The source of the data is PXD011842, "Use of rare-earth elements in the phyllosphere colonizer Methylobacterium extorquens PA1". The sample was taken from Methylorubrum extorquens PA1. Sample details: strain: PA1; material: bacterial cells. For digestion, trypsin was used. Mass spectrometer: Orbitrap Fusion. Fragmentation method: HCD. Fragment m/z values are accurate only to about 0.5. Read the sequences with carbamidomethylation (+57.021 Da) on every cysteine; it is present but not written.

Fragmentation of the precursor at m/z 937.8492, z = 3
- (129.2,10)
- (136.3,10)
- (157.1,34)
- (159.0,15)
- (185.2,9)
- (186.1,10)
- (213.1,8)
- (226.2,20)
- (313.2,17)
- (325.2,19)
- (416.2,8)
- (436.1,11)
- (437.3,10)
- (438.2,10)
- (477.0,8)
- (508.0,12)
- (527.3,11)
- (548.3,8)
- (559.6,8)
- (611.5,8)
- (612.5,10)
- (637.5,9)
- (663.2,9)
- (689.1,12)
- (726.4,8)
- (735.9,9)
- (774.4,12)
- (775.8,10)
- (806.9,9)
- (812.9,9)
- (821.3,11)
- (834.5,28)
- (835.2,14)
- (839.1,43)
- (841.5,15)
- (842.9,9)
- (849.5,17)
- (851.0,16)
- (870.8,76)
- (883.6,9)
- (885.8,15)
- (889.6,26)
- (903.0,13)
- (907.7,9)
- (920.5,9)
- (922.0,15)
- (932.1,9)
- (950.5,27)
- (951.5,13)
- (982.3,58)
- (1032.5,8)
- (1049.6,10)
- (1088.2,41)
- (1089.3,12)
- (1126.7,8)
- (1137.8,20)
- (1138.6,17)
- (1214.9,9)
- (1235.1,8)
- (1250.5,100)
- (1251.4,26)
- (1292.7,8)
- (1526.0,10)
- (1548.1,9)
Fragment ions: 477.0 y5 | 663.2 y7 +GE | 950.5 y10 +TVS | 1049.6 y11 +V | 1088.2 y22(2+) | 1137.8 y23(2+) +V | 1250.5 y25(2+) +PQ | 185.2 b2 +AI | 313.2 b3 +Q | 637.5 b6 +PQV | 129.2 y1-H2O | 186.1 y2-H2O | 1032.5 y11-NH3 | 157.1 a2 | 774.4 y16(2+) or b15(2+) | 849.5 y9 or b8 | 870.8 y26-H2O(3+) or y26-NH3(3+) | 982.3 y20(2+) or b19(2+) | 951.5 y10+i
ID: AIQPQVLVSVTKPVSQSVTVSGEAAMGK 90%
PTMs: none; Explained intensity: 46%; Cleavages seen: 8 of 27; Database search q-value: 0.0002; Order not shown by the fragments: A1-I2, P4-Q5, L7-S17, T19-S21, G22-E23, A24-K28